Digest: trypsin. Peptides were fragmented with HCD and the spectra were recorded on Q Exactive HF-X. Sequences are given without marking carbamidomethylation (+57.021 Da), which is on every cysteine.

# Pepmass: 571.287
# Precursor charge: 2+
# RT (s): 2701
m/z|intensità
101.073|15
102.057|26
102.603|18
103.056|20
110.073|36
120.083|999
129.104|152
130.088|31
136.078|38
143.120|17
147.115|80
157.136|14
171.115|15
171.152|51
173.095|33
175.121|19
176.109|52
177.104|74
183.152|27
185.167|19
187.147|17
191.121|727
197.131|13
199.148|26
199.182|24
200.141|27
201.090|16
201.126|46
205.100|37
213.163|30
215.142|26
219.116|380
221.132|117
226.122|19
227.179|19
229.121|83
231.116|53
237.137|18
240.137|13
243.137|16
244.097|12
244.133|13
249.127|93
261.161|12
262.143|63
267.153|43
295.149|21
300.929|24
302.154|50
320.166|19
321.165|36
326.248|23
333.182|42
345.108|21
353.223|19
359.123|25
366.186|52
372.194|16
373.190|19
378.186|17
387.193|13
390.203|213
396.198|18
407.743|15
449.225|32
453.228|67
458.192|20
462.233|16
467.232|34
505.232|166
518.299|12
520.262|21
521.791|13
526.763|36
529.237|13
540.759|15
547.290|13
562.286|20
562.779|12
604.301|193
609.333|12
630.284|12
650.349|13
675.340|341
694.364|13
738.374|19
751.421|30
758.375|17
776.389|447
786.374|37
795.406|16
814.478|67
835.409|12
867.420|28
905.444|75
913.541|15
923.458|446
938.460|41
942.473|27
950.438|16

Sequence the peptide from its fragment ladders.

Precursor neutral mass is 1140.559 Da (m/z 571.287, charge state 2+).

The y ions, taken from the C-terminus, build up from water plus a proton (19.018):
y1 147.115: +128.097 = K
y2 262.143: +115.028 = D
y3 333.182: +71.039 = A
y4 390.203: +57.021 = G
y5 505.232: +115.029 = D
y6 604.301: +99.069 = V
y7 675.340: +71.039 = A
y8 776.389: +101.049 = T
y9 923.458: +147.069 = F
Last y -> MH+ (whole peptide): 218.11 = a gap (could be A + F, in either order)

In the b series, reading runs from the N-terminus and begins at a proton (1.007):
b2 219.116: +218.109 = a gap (could be A + F, in either order)
b3 366.186: +147.070 = F
b4 467.232: +101.046 = T

Combined: <gap 218.109>FTAVDGADK. These steps give only the mass of each gap.

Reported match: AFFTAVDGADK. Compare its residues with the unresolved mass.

218.109 = AF (calculated 218.106)
Total: 1140.545 Da calculated, 1140.559 Da from the precursor.

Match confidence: very strong
Fragment matches: {"y1": 147.12, "y2": 262.14, "y3": 333.18, "y4": 390.20, "y5": 505.23, "y6": 604.30, "y7": 675.34, "y8": 776.39, "y9": 923.46, "y9++": 462.23, "b2": 219.12, "b3": 366.19, "b4": 467.23, "y1-H2O": 129.10, "y1-NH3": 130.09, "y2-H2O": 244.13, "y4-H2O": 372.19, "y8-H2O": 758.38, "y9-H2O": 905.44, "y9-H2O++": 453.23, "y10-H2O++": 526.76, "b4-H2O": 449.23, "b5-H2O": 520.26, "a2": 191.12, "p-H2O++": 562.29, "p-NH3++": 562.78, "internal AV-CO": 143.12, "internal AV": 171.12, "internal TA": 173.10, "internal FT-CO": 221.13, "internal FT-H2O": 231.12, "internal DGA": 244.10, "internal FT": 249.13, "internal FF-CO": 267.15, "internal FF": 295.15, "internal FTA-H2O": 302.15, "internal FTA": 320.17, "internal DGAD": 359.12, "internal FFT-H2O": 378.19, "internal TAVD": 387.19, "internal FFT": 396.20, "immonium F": 120.08}